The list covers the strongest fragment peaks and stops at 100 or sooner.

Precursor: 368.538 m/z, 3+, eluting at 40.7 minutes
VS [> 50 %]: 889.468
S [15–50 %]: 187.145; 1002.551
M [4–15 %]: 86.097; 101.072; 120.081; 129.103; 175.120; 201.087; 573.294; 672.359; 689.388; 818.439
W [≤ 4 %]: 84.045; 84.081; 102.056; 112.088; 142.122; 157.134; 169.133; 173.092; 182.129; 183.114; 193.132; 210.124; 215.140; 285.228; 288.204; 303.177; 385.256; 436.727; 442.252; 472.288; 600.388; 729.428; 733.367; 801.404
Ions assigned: 889.468 (y7) | 187.145 (a2) | 1002.551 (y8) | 689.388 (y5) | 672.359 (y5-NH3) | 86.097 (imm(L/I)) | 818.439 (y6) | 573.294 (y4-NH3) | 175.120 (y1) | 201.087 (internal AE) | 101.072 (imm(Q)) | 173.092 (internal AE-CO) | 84.045 (imm(E-H2O)) | 215.140 (b2) | 442.252 (y3-NH3) | 801.404 (y6-NH3) | 112.088 (imm(R-NH3)) | 436.727 (y7-NH3^2) | 303.177 (y2) | 102.056 (imm(E))
Peptide call: TLAEVMRQR (confidence 0.99)
Elemental formula: C45H82N16O14S
Calculated mass: 1102.5917 Da
Bond coverage: 6 of 8
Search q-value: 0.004
From protein: Clustered mitochondria protein homolog (CLUH, O75153)
Stretches of unproven order: V5-R7
Likely interfering peptide: QVFEKSPLR, 3+, precursor 368.55. Ions: 288.204 (y2) | 385.256 (y3) | 472.288 (y4) | 600.388 (y5) | 729.428 (y6)

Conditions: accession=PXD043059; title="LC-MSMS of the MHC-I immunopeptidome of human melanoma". organism=Homo sapiens. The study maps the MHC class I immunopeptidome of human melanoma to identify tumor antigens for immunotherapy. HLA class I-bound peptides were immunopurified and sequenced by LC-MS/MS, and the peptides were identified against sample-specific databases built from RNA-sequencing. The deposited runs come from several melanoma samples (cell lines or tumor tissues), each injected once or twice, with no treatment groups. The sample: extract: MHC class I immunoprecipitated peptides. The peptides were measured without protease digestion. For these measurements the instrument was orbitrap.